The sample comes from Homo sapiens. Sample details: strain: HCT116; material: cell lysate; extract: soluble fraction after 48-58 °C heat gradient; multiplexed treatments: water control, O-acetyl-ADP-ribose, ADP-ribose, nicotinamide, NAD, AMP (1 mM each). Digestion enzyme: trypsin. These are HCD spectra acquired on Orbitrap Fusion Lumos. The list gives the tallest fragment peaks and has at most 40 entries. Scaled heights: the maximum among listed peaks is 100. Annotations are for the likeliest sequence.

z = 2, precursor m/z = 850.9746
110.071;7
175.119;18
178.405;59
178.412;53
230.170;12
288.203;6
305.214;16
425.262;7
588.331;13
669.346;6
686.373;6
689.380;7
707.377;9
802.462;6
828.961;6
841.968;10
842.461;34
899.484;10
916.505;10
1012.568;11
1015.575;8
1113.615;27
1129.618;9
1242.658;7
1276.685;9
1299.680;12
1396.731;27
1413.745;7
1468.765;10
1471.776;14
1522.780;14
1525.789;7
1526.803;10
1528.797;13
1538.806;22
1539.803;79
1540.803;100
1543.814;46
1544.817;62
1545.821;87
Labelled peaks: {"175.12": "y1", "288.20": "y2", "425.26": "y3", "686.37": "y5", "899.48": "y7", "1012.57": "y8", "1113.62": "y9", "1242.66": "y10", "1299.68": "y11", "588.33": "b3", "689.38": "b4", "802.46": "b5", "916.51": "b6", "1015.58": "b7", "1129.62": "b8", "1276.69": "b9", "1413.75": "b10", "707.38": "b10^2+", "669.35": "y5-NH3", "841.97": "prec-H2O^2+", "842.46": "prec-NH3^2+", "110.07": "imm(H)", "305.21": "tag ion"}
Possible sequences:
#1 [TMTpro]-PGETLNVNFHLR 0.99
Modified residues: a TMTpro tag on the N-terminus; Molecular formula: C70[13C]7H122N20[15N]2O21; Theoretical neutral mass: 1699.9330 Da; Precursor mass error: +0.9 ppm; Bonds covered: 11 of 11; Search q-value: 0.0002; Species: Bos taurus; Precursor neutral mass: 1699.935 Da